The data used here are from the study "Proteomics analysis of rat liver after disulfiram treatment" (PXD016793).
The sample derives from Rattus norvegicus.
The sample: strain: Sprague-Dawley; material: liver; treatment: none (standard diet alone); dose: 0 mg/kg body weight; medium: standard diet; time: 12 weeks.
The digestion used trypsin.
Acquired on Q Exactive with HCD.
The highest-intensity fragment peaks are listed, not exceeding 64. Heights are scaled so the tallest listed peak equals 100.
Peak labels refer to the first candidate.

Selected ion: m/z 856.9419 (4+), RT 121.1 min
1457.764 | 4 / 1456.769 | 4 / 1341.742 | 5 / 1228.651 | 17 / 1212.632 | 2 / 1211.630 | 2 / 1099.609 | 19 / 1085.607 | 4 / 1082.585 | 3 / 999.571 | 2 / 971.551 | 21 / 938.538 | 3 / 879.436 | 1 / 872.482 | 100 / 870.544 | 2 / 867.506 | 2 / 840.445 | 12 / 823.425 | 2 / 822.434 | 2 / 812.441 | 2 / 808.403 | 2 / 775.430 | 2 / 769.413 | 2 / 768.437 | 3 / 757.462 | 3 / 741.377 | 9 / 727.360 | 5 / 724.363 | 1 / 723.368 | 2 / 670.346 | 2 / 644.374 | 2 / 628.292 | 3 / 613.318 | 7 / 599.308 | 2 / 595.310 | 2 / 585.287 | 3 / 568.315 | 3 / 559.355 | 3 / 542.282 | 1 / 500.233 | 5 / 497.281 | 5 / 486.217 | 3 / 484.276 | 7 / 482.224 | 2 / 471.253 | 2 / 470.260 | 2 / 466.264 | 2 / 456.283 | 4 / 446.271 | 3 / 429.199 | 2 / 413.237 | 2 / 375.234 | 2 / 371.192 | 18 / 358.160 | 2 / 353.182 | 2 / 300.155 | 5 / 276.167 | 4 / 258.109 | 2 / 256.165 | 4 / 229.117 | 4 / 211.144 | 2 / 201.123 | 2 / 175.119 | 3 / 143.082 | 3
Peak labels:
175.119 y1
644.374 y5
757.462 y6
870.544 y7
999.571 y8
613.318 y10-17^2
Matches: {"KTDKPRPEDKDDLDVTELSNEELLEQLVR": "60%"}
Neutral mass: 3423.738 Da